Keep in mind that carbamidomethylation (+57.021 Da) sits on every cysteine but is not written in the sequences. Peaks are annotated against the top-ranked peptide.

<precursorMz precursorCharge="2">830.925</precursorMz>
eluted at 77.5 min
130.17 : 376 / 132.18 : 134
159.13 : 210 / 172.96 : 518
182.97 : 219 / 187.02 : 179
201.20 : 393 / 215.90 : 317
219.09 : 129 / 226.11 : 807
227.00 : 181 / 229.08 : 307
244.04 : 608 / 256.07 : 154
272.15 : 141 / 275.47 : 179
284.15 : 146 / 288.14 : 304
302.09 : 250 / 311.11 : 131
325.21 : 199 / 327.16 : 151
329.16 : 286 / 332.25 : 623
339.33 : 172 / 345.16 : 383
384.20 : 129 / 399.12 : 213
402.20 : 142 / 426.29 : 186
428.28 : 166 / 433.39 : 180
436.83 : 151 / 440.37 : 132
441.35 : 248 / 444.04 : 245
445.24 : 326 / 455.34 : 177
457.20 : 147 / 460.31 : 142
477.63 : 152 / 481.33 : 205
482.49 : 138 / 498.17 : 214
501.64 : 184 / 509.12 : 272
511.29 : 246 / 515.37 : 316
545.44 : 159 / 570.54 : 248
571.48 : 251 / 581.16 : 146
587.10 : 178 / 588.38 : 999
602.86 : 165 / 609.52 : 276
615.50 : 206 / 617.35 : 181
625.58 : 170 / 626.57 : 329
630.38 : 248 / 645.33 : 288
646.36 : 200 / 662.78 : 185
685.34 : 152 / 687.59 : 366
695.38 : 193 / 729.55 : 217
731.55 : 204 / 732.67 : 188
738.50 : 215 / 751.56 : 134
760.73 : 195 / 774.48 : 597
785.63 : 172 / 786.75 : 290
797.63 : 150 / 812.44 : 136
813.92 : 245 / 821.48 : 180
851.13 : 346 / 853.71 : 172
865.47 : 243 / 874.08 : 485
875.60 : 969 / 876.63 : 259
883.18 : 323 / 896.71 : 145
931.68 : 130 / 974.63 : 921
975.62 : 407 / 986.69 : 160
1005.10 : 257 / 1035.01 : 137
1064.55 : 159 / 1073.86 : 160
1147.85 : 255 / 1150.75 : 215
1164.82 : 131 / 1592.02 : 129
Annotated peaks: 275.47 (y3) | 332.25 (y4) | 445.24 (y5) | 774.48 (y8) | 875.60 (y9) | 974.63 (y10) | 1073.86 (y11) | 244.04 (b2) | 345.16 (b3) | 588.38 (b5) | 687.59 (b6) | 428.28 (y5-NH3) | 226.11 (b2-H2O) | 327.16 (b3-H2O) | 441.35 (b4-H2O) | 876.63 (y9 iso1) | 975.62 (y10 iso1)
Match: [+43.0058]-TVTNEVVTAEELGGAK (prob. 0.90)
PTMs: carbamylation on the N-terminus; Formula: C69H117N19O28; Intensity explained: 32%; Backbone bonds with an ion: 9 of 15; Stretches of unproven order: T1-V2, N4-E5, A9-E11, G14-K16

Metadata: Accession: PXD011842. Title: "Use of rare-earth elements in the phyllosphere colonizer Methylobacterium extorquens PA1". Sample origin: Methylorubrum extorquens PA1. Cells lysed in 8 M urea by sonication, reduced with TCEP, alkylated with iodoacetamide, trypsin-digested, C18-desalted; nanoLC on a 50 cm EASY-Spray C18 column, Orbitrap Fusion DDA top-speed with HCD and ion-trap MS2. Enzyme used for proteolysis: trypsin. Instrument: Orbitrap Fusion (fragmentation by HCD). Fragment masses are of low resolution, good to about 0.5 m/z.